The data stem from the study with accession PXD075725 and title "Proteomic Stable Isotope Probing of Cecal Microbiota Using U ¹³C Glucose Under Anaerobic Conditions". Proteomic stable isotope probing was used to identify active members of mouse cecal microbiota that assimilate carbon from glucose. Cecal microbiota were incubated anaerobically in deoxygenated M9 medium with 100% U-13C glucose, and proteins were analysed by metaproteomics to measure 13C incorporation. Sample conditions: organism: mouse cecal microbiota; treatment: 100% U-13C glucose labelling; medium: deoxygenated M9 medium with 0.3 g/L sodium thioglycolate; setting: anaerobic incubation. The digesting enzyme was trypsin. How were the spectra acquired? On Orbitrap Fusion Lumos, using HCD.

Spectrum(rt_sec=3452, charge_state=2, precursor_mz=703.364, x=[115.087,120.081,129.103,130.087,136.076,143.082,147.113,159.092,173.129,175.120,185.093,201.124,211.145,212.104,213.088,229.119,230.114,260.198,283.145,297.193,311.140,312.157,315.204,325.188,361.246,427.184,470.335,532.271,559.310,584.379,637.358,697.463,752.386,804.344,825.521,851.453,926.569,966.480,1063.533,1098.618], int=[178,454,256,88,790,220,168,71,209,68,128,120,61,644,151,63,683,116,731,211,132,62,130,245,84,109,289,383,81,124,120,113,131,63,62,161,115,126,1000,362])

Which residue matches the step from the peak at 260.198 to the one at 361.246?
Observed 101.048, residue mass 101.048, matched to threonine (T).

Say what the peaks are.
147.113 -> y_1, 260.198 -> y_2, 361.246 -> y_3, 637.358 -> y_5, 752.386 -> y_6, 851.453 -> y_7, 966.480 -> y_8, 1063.533 -> y_9, 532.271 -> y_9^2+, 143.082 -> b_2, 230.114 -> b_3, 129.103 -> y_1-18, 130.087 -> y_1-17, 212.104 -> b_3-18, 325.188 -> b_4-18, 115.087 -> a_2, 173.129 -> int(SL-28), 185.093 -> int(PD-28), 201.124 -> int(SL), 211.145 -> int(LP), 213.088 -> int(PD), 312.157 -> int(PDV), 427.184 -> int(PDVD), 120.081 -> imm(F)

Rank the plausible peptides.
AASLPDVDFETLK
ID confidence: 0.99

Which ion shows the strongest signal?
m/z 1063.533 represents y_9, namely the last 9 residues (PDVDFETLK), charge 1+.